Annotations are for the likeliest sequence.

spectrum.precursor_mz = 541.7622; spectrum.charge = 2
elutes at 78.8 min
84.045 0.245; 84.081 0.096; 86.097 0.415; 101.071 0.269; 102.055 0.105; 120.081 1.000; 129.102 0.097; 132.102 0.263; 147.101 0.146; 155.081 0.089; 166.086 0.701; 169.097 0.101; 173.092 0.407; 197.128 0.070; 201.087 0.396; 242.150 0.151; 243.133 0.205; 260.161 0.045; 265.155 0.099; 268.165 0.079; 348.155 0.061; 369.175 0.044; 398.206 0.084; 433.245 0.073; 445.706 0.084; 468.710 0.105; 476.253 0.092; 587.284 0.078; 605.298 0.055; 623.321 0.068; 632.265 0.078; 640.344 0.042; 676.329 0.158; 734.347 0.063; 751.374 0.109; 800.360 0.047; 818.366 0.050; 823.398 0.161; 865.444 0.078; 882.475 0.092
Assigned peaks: y1 +F at 166.086, y2 +V at 265.155, y4 +PA at 433.245, b2 +AE at 201.087, b3 +F at 348.155, b8 at 818.366, b6-H2O at 632.265, b8-H2O at 800.360, a2 at 173.092, int. PA at 169.097, int. PAV at 268.165, E-H2O immonium at 84.045, E immonium at 102.055, F immonium at 120.081
Candidate: AEFNSTPAVF - 0.99
Monoisotopic mass: 1081.5080 Da; Error: +1.7 ppm; Stretches of unproven order: A1-E2, N4-T6, P7-A8
Likely also present: AEFKEAFQL/2 at m/z 541.78, with y1 at 132.102, y2 at 260.161, b4 at 476.253, b6 at 676.329, b7 at 823.398, y7 at 882.475

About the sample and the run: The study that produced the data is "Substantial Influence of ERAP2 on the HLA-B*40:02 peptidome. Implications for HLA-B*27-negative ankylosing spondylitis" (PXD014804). The material is from Homo sapiens. Recorded for this sample: strain: HMy2.C1R transfected with HLA-B*40:02; material: B lymphoblastoid cells; extract: HLA class I-bound peptides (W6/32 immunoaffinity, acid elution). The analysis was done without digesting the sample with a protease. Instrument = Q Exactive; fragmentation = HCD.